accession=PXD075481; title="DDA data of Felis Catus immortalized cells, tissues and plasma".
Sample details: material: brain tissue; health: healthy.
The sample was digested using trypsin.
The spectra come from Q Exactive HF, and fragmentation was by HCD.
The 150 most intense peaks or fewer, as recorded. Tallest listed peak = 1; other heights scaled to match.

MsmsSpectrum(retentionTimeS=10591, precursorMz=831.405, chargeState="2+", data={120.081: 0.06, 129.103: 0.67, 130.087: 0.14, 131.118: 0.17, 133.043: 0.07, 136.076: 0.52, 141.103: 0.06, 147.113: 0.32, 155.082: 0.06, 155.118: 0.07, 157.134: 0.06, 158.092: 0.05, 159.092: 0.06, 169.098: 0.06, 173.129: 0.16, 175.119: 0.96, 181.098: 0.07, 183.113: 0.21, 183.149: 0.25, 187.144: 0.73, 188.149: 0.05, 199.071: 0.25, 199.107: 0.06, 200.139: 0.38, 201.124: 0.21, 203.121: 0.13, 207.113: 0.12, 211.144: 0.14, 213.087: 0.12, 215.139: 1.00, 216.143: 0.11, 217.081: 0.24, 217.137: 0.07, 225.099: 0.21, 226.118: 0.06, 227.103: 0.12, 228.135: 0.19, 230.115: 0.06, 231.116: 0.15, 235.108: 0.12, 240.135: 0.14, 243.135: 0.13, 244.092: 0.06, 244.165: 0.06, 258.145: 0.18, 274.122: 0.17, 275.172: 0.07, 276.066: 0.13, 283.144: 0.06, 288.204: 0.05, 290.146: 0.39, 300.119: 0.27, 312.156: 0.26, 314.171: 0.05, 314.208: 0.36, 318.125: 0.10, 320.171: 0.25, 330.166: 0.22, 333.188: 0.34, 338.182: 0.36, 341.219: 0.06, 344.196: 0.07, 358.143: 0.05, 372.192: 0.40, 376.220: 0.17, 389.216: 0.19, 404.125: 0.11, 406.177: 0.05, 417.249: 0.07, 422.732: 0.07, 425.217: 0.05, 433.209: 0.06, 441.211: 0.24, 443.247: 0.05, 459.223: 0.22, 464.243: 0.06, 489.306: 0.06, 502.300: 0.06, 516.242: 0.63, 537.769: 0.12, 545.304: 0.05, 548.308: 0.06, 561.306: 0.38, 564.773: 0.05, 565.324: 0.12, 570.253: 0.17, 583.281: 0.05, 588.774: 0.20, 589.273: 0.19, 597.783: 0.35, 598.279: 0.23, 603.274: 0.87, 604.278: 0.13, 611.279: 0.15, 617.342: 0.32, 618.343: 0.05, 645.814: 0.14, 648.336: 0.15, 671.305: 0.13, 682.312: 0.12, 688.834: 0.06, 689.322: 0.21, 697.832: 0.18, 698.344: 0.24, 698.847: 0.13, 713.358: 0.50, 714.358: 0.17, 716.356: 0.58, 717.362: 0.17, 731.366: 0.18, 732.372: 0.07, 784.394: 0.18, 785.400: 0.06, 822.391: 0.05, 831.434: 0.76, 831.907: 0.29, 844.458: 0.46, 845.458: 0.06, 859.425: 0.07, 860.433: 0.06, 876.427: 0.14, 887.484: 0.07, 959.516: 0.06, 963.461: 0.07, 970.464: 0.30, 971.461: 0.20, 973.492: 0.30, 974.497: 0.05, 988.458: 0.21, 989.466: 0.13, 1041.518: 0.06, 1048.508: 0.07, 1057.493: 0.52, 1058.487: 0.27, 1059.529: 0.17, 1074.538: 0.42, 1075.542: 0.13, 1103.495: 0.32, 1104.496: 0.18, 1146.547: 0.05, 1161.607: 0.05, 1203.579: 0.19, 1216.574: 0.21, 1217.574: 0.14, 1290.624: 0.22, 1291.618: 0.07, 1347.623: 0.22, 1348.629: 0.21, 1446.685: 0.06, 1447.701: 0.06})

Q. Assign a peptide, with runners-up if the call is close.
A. (-17.03)-QFLSETEKLSPEDR
Confidence in the match: 99%
Lower-ranked matches: -

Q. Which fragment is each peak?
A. 120.08 (imm(F)), 158.09 (y1-NH3+), 175.12 (y1+), 231.12 (a2+), 290.15 (y2+), 312.16 (int LSE-H2O), 330.17 (int LSE), 344.20 (a3+), 372.19 (b3+), 422.73 (y7++), 441.21 (b4-H2O+), 459.22 (b4+), 516.24 (y4+), 537.77 (y9++), 564.77 (b10-H2O++), 570.25 (b5-H2O+), 603.27 (y5+), 604.28 (y5+ isotope), 645.81 (y11++), 671.31 (b6-H2O+), 689.32 (b6+), 698.34 (y6-H2O+), 716.36 (y6+), 717.36 (y6+ isotope), 822.39 (p-H2O++), 844.46 (y7+), 845.46 (y7+ isotope), 973.49 (y8+), 974.50 (y8+ isotope), 1041.52 (b9-H2O+), 1059.53 (b9+), 1074.54 (y9+), 1075.54 (y9+ isotope), 1146.55 (b10+), 1203.58 (y10+), 1290.62 (y11+), 1291.62 (y11+ isotope)
Likely co-fragmented peptide: TLVMLDEQGEQLER/2 at m/z 830.91, with 215.14 (b2+), 314.21 (b3+), 417.25 (y3+), 545.30 (y4+), 731.37 (y6+), 859.43 (y7+), 1103.50 (y9+), 1216.57 (y10+), 1347.62 (y11+), 1446.69 (y12+)